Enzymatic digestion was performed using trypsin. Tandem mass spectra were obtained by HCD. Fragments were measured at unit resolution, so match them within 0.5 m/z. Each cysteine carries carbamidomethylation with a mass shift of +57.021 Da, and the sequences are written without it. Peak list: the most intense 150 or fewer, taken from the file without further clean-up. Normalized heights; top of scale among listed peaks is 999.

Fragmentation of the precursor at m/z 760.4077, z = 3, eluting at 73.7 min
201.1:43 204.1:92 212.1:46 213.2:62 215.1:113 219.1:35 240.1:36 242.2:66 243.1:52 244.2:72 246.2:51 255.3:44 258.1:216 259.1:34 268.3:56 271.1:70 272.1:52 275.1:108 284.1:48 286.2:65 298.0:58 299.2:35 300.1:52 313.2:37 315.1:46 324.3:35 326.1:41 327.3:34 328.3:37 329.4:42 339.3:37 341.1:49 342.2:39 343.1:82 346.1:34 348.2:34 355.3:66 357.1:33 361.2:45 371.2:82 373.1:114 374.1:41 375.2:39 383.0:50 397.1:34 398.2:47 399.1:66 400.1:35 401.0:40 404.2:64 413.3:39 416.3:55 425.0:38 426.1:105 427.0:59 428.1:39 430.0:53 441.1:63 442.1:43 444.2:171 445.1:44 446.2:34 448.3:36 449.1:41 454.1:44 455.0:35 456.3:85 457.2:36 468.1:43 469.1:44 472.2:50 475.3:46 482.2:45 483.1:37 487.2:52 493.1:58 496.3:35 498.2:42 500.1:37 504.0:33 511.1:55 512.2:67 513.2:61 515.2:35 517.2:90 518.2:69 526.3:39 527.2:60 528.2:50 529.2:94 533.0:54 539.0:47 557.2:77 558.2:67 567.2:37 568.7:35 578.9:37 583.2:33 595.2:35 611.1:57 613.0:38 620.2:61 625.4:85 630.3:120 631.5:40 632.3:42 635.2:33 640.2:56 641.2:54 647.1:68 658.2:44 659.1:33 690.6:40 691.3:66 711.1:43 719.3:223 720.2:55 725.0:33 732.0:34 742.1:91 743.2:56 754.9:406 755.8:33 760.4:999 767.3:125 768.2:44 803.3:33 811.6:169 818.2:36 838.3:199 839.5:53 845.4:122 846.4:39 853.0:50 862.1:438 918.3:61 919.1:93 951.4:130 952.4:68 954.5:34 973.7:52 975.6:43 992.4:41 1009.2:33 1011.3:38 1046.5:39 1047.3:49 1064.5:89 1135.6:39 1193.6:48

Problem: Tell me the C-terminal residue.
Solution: K, lysine.

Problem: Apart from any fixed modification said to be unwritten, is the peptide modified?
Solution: The answer is no.

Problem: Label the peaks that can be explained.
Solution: {"204.1": "y2", "275.1": "y3", "404.2": "y4", "517.2": "y5", "630.3": "y6", "767.3": "y7", "838.3": "y8", "951.4": "y9", "1064.5": "y10", "1135.6": "y11", "625.4": "y13++", "719.3": "y15++", "754.9": "y16++", "811.6": "y17++", "862.1": "y18++", "954.5": "y20++", "258.1": "b3", "373.1": "b4", "444.2": "b5", "557.2": "b6", "658.2": "b7", "374.1": "b4 iso1", "445.1": "b5 iso1", "631.5": "y6 iso1", "768.2": "y7 iso1", "839.5": "y8 iso1", "952.4": "y9 iso1"}

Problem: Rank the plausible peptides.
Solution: GEADAITIAGMGGALIAHILEAGK [confident]

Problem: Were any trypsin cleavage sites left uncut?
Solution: Count: 0.